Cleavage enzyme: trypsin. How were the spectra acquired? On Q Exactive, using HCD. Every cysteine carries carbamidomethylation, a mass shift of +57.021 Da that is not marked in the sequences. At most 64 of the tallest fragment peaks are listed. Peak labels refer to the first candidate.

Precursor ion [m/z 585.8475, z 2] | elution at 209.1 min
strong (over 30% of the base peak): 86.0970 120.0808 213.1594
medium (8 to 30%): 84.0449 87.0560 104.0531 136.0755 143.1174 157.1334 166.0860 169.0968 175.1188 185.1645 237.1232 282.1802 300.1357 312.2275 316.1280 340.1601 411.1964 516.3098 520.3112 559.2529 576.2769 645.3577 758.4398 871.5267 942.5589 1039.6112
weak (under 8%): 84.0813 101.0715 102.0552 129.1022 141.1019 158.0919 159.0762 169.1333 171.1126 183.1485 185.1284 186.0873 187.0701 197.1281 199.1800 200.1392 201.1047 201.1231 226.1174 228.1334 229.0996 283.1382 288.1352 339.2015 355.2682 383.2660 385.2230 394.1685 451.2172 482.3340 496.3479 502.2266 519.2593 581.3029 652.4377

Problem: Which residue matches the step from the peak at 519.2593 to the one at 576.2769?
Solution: The spacing comes out at 57.0176. That corresponds to glycine (G), residue mass 57.0215.

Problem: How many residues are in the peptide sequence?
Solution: Its length is 12 residues.

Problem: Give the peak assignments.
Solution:
ion	m/z
y1 +F	166.09
y2 +A	237.12
y5 +PAN	519.26
y6 +G	576.28
b2 +LV	213.16
b3 +V	312.23
b5 +LG	482.33
b7 +LG	652.44
y5-NH3	502.23
y6-NH3	559.25
a2	185.16
internal-GPA	226.12
internal-GLG	228.13
internal-PAN	283.14
internal-LGPA	339.20
internal-GPAN	340.16
internal-VLGL	383.27
Imm-L/I	86.10
Imm-N	87.06
Imm-F	120.08

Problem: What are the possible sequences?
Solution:
1) LVVLGLGPANAF	confident

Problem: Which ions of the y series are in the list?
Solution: y1, y2, y5 and y6.

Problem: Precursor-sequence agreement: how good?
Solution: The deviation from the calculated m/z of 585.8477 is -0.3 ppm.

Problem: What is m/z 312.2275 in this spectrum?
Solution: m/z 312.2275 corresponds to b3, i.e. the first 3 residues (LVV), charge 1+.